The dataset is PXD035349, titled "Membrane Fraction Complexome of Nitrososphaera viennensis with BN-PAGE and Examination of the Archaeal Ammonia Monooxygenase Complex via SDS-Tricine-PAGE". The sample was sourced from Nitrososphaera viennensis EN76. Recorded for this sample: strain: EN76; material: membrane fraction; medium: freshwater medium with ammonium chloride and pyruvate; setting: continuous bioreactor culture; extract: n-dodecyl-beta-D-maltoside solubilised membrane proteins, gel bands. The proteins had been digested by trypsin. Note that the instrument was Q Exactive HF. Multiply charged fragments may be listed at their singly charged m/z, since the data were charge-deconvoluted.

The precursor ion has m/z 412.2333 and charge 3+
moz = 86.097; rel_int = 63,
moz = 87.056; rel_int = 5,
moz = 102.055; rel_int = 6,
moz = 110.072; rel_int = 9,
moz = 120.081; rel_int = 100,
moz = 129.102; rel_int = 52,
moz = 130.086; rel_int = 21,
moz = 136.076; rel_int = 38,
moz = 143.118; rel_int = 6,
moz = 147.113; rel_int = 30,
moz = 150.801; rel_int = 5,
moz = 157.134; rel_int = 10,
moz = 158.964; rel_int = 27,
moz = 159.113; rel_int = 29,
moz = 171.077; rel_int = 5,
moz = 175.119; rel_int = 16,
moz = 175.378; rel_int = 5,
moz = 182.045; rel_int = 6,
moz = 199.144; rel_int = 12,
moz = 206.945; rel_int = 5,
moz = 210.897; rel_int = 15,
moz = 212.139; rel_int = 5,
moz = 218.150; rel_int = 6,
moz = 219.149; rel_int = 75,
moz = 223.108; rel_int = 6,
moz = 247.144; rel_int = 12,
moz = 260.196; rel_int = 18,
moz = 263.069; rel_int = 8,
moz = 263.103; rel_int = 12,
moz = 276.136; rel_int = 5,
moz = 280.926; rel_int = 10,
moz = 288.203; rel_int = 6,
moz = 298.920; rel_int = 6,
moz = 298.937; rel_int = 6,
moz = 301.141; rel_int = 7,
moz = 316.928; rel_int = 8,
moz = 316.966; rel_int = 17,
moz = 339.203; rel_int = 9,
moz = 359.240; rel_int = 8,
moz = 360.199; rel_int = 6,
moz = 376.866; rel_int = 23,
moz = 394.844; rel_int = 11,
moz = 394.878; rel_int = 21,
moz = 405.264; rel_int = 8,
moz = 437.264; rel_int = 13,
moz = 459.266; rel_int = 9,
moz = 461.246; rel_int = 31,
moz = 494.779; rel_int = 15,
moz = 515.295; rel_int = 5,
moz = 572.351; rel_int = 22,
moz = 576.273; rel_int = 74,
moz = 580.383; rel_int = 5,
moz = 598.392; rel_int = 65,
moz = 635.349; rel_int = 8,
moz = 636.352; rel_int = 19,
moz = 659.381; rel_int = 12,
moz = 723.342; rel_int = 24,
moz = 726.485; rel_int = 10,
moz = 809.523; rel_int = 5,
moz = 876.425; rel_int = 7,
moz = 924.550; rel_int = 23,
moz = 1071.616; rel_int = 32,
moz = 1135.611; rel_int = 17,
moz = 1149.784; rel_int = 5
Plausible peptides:
1) VFDM(+15.99)KPAGIIK, confident
Mods: oxidation on M4
Elemental formula: C57H95N13O15S
Calculated monoisotopic mass: 1233.6791 Da
Mass error: -0.9 ppm
Cleavages seen: 7 of 10
Organism: Nitrososphaera viennensis
Precursor neutral mass: 1233.678 Da
Residues whose order the peaks leave open: P6-I9
Fragment assignments: 147.11 = y1 +K; 260.20 = y2 +I; 598.39 = y6; 726.49 = y7 +K; 437.26 = y8^2+ +M(+15.99); 494.78 = y9^2+ +D; 1135.61 = y10 +F; 247.14 = b2 +VF; 129.10 = y1-18; 130.09 = y1-17; 809.52 = y8-64; 405.26 = y8-64^2+; 924.55 = y9-64; 1071.62 = y10-64; 219.15 = a2; 339.20 = int PAGI; 86.10 = immonium L/I; 120.08 = immonium F